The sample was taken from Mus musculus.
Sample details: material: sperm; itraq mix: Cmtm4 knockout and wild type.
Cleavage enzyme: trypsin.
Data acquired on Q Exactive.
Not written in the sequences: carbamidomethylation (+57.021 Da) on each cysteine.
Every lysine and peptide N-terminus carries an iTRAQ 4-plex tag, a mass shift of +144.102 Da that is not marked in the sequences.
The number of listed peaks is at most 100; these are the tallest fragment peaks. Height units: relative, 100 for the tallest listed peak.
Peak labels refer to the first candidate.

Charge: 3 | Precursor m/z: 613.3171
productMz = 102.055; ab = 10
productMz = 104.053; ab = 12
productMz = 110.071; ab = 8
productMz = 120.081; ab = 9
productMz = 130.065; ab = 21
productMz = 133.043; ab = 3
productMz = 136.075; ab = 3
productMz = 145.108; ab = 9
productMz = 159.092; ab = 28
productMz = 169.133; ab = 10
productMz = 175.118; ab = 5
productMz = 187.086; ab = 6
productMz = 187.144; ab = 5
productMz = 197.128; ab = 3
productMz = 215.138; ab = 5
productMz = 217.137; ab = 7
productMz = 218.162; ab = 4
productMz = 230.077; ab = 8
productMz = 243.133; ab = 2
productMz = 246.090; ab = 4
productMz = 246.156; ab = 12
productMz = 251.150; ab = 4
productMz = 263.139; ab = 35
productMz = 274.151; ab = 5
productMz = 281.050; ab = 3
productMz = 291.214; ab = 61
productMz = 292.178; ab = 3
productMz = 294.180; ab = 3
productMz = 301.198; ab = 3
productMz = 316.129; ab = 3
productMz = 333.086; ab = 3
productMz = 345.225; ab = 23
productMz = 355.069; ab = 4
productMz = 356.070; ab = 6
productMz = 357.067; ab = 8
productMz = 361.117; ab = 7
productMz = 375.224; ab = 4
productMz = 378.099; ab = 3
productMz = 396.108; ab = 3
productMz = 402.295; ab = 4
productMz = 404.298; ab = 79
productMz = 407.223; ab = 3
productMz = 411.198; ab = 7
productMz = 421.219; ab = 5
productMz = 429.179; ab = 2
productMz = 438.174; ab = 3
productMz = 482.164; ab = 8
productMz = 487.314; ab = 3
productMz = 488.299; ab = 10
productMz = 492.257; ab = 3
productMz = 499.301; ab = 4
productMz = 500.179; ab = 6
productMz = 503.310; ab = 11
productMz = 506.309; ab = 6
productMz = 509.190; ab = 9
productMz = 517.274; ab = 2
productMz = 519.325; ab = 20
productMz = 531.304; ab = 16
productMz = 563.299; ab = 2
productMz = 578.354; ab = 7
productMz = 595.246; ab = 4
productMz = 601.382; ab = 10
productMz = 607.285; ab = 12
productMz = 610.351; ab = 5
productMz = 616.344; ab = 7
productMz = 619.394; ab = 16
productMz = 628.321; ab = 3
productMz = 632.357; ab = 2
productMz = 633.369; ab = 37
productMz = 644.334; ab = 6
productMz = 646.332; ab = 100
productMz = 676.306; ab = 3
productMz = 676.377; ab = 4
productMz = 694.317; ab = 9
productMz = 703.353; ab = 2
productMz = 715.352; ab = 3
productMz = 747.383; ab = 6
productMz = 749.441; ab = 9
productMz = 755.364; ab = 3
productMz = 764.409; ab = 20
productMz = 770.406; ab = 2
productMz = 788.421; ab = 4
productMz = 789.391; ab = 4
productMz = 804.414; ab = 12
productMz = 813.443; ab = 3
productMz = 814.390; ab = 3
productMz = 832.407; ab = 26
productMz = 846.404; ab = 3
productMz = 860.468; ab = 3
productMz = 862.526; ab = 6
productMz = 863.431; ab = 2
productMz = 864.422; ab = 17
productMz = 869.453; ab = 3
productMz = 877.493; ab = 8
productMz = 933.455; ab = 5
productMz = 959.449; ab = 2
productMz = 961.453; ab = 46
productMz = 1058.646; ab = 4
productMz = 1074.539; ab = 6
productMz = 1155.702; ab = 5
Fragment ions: y1 +K 291.214, y2 +I 404.298, y3 +D 519.325, y4 +N 633.369, y5 +M 764.409, y6 +L 877.493, b1 +T 246.156, b2 +V 345.225, b3 +W 531.304, b4 +D 646.332, b5 +W 832.407, b6 +E 961.453, b7 +L 1074.539, y4-NH3 616.344, y5-NH3 747.383, y6-NH3 860.468, b4-H2O 628.321, a1 218.162, a3 503.310, a5 804.414, a6 933.455, int EL-CO 215.138, int ND 230.077, int EL 243.133, int MN 246.090, int WE 316.129, int MND 361.117, Imm-E 102.055, Imm-M 104.053, Imm-W 159.092, intact tag 145.108
First choice: TVWDWELMNDIK (prob. 99%)
PTMs: only the fixed ones | Elemental formula: C79[13C]6H128N18[15N]2O23S | Calculated monoisotopic mass: 1836.9324 Da | Mass error: -1.6 ppm | Cleavages seen: 11 of 11 | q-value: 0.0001 | Taxon: Mus musculus | Order not shown by the fragments: none